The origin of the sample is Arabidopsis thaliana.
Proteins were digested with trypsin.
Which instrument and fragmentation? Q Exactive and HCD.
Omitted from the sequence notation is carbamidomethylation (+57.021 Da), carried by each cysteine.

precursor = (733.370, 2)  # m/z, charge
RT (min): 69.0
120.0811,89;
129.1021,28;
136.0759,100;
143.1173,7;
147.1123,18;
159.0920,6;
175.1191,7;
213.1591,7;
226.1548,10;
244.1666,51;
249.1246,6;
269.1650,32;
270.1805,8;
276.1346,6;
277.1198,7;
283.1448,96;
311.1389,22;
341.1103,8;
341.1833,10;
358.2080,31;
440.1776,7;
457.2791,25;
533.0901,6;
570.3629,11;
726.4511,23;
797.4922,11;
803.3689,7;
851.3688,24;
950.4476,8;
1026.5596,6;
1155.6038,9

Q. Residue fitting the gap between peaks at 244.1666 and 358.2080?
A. Gap: 114.0414 | Match: asparagine (N) | Residue mass: 114.0429

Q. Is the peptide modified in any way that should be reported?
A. The answer is no.

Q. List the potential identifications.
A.
1. YFEDNAGVIVNPK (high, 99%)

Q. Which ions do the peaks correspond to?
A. 120.0811 (immonium F); 129.1021 (y1-H2O); 136.0759 (immonium Y); 147.1123 (y1); 213.1591 (VI internal); 226.1548 (y2-H2O); 244.1666 (y2); 249.1246 (FE-CO internal); 270.1805 (GVI internal); 277.1198 (FE internal); 283.1448 (a2); 311.1389 (b2); 341.1833 (y3-NH3); 358.2080 (y3); 440.1776 (b3); 457.2791 (y4); 570.3629 (y5); 726.4511 (y7); 797.4922 (y8); 1026.5596 (y10); 1155.6038 (y11)

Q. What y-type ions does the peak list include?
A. y1, y2, y3, y4, y5, y7, y8, y10 and y11.